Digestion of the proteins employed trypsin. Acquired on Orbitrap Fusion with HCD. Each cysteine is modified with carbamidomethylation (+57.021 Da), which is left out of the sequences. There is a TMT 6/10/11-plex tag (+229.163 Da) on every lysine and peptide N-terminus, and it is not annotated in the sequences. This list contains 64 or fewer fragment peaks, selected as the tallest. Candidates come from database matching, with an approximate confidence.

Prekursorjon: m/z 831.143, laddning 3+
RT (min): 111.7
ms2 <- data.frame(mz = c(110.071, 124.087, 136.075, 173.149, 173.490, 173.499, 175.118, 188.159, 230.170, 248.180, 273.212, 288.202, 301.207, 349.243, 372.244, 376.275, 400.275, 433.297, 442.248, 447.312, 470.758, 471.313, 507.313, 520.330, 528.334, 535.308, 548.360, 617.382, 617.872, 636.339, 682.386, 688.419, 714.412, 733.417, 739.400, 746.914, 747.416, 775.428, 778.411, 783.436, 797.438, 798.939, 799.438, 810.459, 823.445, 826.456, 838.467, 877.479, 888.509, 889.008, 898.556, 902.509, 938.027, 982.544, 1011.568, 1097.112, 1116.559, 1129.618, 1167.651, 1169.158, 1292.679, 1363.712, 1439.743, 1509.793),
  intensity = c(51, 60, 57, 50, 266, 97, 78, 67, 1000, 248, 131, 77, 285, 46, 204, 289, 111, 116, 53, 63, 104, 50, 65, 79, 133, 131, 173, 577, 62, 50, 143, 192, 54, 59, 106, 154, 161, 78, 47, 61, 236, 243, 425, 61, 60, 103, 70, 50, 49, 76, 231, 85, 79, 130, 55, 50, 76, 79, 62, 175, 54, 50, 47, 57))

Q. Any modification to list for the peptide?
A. None to report.

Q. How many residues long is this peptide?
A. Length: 16 residues.

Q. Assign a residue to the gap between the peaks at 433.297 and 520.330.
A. The peaks are 87.033 apart, matching serine (S) with residue mass 87.032.

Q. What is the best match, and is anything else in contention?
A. AVQWYKEETPLAPSGK
Estimated confidence: 0.99

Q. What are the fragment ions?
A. 376.275 y1 | 433.297 y2 | 520.330 y3 | 617.382 y4 | 688.419 y5 | 898.556 y7 | 982.544 y13^2+ | 301.207 b1 | 400.275 b2 | 528.334 b3 | 714.412 b4 | 877.479 b5 | 617.872 b6^2+ | 682.386 b7^2+ | 746.914 b8^2+ | 797.438 b9^2+ | 902.509 b11^2+ | 938.027 b12^2+ | 273.212 a1 | 136.075 immonium Y | 230.170 tag ion | 747.416 b8^2+ M+1

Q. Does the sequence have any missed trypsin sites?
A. Cleavage was missed after K6, for a total of 1.

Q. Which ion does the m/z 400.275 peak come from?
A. m/z 400.275 represents b2, namely the first 2 residues (AV), charge 1+.